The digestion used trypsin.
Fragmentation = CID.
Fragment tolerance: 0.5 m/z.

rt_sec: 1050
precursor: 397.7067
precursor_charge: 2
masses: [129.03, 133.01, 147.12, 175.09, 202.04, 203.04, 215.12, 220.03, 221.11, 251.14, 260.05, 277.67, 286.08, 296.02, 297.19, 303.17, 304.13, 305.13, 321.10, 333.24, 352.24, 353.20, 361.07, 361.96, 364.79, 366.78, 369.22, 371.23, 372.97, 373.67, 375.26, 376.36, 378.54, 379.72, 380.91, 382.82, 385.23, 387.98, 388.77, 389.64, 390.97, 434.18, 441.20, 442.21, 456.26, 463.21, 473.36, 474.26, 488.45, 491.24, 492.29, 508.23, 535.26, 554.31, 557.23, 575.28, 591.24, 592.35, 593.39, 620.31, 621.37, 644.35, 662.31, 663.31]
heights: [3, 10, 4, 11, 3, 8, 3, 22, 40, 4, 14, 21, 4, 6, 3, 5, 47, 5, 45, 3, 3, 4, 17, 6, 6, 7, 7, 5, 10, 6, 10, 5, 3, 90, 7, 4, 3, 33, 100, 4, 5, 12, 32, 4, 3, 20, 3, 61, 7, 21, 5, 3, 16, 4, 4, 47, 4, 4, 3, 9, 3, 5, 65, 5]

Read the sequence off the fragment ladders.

Converting the precursor at m/z 397.7067 (2+) to neutral mass gives 793.399 Da.

y series, reading in from the C-terminus, initial value water plus a proton (19.018):
y1 133.01: +113.99 = N
y2 220.03: +87.02 = S
y3 321.10: +101.07 = T
y4 434.18: +113.08 = L/I
y5 535.26: +101.08 = T
Last y ion to whole peptide (MH+): 259.15 = a gap that fits C + R, or K/Q + M (order open)

Starting from a proton (1.007), the b series reads from the N-terminus:
b2 260.05: +259.04 = a gap that fits C + R, or K/Q + M (order open)
b3 361.07: +101.02 = T
b4 474.26: +113.19 = L/I
b5 575.28: +101.02 = T
b6 662.31: +87.03 = S
From: last b ion; to: whole peptide (MH+ - H2O); difference: 114.09 = N

Together the steps give [259.04]TLTSN, with each open stretch written as its mass. Each L may be isoleucine.

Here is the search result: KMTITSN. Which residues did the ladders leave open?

The gap of 259.04 is KM, calculated 259.135.
Total: 793.400 Da calculated, 793.399 Da from the precursor.

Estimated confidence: 99%
Identified fragments: 388.77 -> p-18(2+), 662.31 -> b6, 474.26 -> b4, 575.28 -> b5, 321.10 -> y3, 220.03 -> y2, 361.07 -> b3, 535.26 -> y5, 260.05 -> b2, 434.18 -> y4, 133.01 -> y1, 203.04 -> y2-17, 663.31 -> b6 isotope, 644.35 -> b6-18, 557.23 -> b5-18, 202.04 -> y2-18, 456.26 -> b4-18, 333.24 -> a3